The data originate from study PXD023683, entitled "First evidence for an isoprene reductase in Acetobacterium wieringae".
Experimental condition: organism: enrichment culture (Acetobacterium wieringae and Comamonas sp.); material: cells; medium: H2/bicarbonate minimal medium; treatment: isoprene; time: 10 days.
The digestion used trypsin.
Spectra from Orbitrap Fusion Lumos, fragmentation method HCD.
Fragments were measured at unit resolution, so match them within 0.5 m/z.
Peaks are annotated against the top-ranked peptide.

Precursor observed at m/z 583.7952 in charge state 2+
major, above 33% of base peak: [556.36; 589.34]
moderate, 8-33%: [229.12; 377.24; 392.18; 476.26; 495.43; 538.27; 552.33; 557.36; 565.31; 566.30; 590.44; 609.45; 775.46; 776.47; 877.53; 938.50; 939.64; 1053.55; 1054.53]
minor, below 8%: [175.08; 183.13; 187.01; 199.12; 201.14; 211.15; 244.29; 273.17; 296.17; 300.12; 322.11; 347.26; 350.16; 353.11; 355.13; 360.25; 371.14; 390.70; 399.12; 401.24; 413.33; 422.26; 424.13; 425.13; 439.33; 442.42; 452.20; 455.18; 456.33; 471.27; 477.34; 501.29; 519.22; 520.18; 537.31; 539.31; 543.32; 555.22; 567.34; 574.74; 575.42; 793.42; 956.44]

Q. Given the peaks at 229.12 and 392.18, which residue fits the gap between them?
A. The spacing of 163.06 matches tyrosine (Y), whose residue mass is 163.06.

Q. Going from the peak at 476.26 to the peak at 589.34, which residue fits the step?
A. Gap of 113.08 observed, consistent with residue mass 113.08 for leucine or isoleucine (L/I).

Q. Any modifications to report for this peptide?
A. Negative.

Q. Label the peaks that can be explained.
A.
589.34 → y5
775.46 → y6
476.26 → y4
938.50 → y7
1053.55 → y8
229.12 → b2
939.64 → y7 iso1
877.53 → b7
776.47 → y6 iso1
1054.53 → y8 iso1
392.18 → b3
590.44 → y5 iso1
377.24 → y3
175.08 → y1
273.17 → y2-NH3
477.34 → y4 iso1
211.15 → b2-H2O
201.14 → a2
360.25 → y3-NH3

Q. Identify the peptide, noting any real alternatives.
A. IDYWLVSDR
Confidence in the match: 99%

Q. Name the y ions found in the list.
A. y1, y3, y4, y5, y6, y7 and y8.